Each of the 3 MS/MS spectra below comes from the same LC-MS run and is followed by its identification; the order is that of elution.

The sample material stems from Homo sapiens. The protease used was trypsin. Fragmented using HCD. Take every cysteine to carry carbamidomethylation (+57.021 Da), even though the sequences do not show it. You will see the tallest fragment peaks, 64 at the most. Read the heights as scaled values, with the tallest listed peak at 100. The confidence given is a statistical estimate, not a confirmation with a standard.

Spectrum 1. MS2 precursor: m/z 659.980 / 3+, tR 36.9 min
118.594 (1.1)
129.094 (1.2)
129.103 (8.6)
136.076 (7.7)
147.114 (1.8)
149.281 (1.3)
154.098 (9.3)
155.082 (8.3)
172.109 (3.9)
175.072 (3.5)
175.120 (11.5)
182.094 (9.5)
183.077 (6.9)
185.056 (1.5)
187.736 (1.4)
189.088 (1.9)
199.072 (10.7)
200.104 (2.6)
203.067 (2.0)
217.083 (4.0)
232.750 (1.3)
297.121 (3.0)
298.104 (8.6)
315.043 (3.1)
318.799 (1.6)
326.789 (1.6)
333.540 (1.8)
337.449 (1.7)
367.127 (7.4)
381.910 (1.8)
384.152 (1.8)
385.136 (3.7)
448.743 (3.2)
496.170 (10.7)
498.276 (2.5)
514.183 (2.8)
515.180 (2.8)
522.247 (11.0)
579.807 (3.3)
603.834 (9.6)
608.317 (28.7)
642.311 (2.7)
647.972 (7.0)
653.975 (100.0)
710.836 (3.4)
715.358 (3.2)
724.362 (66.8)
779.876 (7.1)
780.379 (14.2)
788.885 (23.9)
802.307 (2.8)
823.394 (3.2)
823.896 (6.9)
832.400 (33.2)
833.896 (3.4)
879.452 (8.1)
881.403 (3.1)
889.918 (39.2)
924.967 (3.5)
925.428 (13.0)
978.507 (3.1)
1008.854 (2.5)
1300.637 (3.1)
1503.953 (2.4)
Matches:
1. QADSEMTGYVVTRW[Oxidation]YR (0.99)
Interpreted peaks: y1 +R at 175.12; y6++ at 448.74; y7++ +V at 498.28; y8++ +Y at 579.81; y9++ +G at 608.32; y11++ +MT at 724.36; y12++ +E at 788.89; y13++ +S at 832.40; y14++ +D at 889.92; y15++ +A at 925.43; b2 +QA at 200.10; y3-H2O at 522.25; y5-NH3 at 780.38; y6-NH3 at 879.45; y7-NH3 at 978.51; y11-H2O++ at 715.36; y12-H2O++ at 779.88; y13-H2O++ at 823.39; y13-NH3++ at 823.90; y14-NH3++ at 881.40; b2-H2O at 182.09; b2-NH3 at 183.08; b3-H2O at 297.12; b3-NH3 at 298.10; b4-H2O at 384.15; b4-NH3 at 385.14; b5-NH3 at 514.18; b8-H2O at 802.31; b13-H2O++ at 710.84; a2 at 172.11; prec-H2O+++ at 653.98; int DS-CO at 175.07; int DS-H2O at 185.06; int SE-CO at 189.09; int SE-H2O at 199.07; int DS at 203.07; int SE at 217.08; imm(Y) at 136.08

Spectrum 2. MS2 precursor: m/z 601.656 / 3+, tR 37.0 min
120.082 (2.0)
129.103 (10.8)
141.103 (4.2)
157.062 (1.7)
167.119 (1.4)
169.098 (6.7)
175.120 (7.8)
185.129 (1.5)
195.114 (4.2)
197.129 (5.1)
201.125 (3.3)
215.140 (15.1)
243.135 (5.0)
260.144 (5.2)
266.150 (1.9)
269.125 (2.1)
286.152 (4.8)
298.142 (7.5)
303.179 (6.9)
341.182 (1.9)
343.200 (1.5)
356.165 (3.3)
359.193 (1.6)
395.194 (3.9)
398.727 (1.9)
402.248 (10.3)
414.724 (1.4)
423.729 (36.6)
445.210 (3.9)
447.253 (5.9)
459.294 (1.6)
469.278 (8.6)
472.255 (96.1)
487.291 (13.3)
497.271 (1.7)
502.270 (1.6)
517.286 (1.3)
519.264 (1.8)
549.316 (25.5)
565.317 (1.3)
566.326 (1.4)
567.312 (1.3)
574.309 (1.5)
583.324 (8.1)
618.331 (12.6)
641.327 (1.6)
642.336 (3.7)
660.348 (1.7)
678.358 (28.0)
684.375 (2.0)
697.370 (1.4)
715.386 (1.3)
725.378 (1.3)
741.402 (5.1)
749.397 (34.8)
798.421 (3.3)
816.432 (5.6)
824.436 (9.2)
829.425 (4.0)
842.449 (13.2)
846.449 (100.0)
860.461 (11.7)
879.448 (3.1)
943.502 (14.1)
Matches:
1. EIMKVTGTPPAEFVQR (0.99)
Interpreted peaks: y1 +R at 175.12; y2 +Q at 303.18; y3 +V at 402.25; y4 +F at 549.32; y5 +E at 678.36; y6 +A at 749.40; y7 +P at 846.45; y7++ at 423.73; y8 +P at 943.50; y8++ at 472.26; b2 +EI at 243.14; b4 +MK at 502.27; b8 at 860.46; y2-NH3 at 286.15; y5-H2O at 660.35; y7-NH3 at 829.43; y7-H2O++ at 414.72; b3-H2O at 356.17; b5-H2O at 583.32; b6-H2O at 684.38; b7-H2O at 741.40; b8-H2O at 842.45; a2 at 215.14; int PA-CO at 141.10; int PP-CO at 167.12; int PA at 169.10; int PP at 195.11; int VT at 201.13; int MK at 260.14; int PPA at 266.15; int PAE at 298.14; int VTGT at 359.19; int PPAE at 395.19; int PAEF at 445.21; imm(F) at 120.08

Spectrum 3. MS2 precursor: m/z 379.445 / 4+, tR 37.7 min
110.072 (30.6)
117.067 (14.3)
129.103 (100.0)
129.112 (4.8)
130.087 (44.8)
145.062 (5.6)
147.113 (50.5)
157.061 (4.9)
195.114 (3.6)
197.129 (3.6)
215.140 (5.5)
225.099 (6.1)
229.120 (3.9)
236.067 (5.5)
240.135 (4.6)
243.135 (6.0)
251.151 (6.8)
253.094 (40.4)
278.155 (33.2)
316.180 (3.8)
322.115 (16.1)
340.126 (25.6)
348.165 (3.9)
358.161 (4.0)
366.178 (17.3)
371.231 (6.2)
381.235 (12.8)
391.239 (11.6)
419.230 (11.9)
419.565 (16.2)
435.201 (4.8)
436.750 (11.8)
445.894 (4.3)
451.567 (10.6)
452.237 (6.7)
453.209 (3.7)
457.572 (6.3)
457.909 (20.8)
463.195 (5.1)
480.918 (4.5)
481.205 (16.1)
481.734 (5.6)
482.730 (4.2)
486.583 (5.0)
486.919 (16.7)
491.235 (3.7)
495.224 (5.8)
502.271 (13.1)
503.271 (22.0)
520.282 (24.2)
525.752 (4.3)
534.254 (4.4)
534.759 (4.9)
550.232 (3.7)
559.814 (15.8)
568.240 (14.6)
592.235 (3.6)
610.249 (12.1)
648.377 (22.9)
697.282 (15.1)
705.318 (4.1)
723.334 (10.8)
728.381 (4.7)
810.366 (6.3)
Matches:
1. GSDHLDQ[Deamidated]LKEIMK (0.99)
Interpreted peaks: y1 +K at 147.11; y2 +M at 278.16; y3 +I at 391.24; y4 +E at 520.28; y5 +K at 648.38; y6++ +L at 381.24; y8++ +DQ[Deamidated] at 503.27; y9++ +L at 559.81; y10+++ +H at 419.23; y11+++ +D at 457.57; y12+++ +S at 486.58; b2 +GS at 145.06; y1-H2O at 129.10; y1-NH3 at 130.09; y4-H2O at 502.27; y5-NH3++ at 316.18; y7-H2O++ at 436.75; a2 at 117.07; int Q[Deamidated]L-CO at 215.14; int DH-CO at 225.10; int LD at 229.12; int Q[Deamidated]L at 243.14; int HL at 251.15; int DH at 253.09; int SDH-H2O at 322.12; int SDH at 340.13; int LDQ[Deamidated] at 358.16; int DHL at 366.18; int Q[Deamidated]LK at 371.23; int SDHL at 453.21; int DHLD at 481.21; int HLDQ[Deamidated] at 495.22; imm(H) at 110.07; y10+++ isotope at 419.57